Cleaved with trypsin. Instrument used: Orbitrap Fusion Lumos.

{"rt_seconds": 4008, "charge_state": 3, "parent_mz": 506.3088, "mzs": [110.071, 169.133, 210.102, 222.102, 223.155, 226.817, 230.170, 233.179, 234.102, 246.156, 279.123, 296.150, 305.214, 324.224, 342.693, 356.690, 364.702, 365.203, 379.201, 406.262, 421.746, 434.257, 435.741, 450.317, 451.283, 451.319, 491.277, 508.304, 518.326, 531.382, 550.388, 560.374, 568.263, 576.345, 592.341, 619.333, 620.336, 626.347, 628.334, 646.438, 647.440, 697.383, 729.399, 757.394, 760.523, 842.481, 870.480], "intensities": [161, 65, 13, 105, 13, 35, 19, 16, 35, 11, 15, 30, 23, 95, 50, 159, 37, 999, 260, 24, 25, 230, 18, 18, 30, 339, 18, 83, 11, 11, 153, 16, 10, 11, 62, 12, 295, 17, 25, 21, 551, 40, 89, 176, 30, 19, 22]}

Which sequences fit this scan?
[+304.2071]-EWHLPVK[+304.2071]
Match probability: 0.99

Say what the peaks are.
647.440 = y3, 451.319 = y1, 620.336 = b2, 379.201 = b3++, 434.257 = b1, 757.394 = b3, 110.071 = immonium H, 550.388 = y2, 324.224 = y3++, 729.399 = a3, 592.341 = a2, 760.523 = y4, 406.262 = a1, 305.214 = whole tag, 870.480 = b4, 842.481 = a4, 435.741 = b4++

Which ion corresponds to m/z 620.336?
m/z 620.336 is assigned as b2, that is, the first 2 residues (EW), charge 1+.

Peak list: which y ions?
y1, y2, y3 and y4.

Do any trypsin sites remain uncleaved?
The peptide contains none.

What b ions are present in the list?
b1, b2, b3 and b4.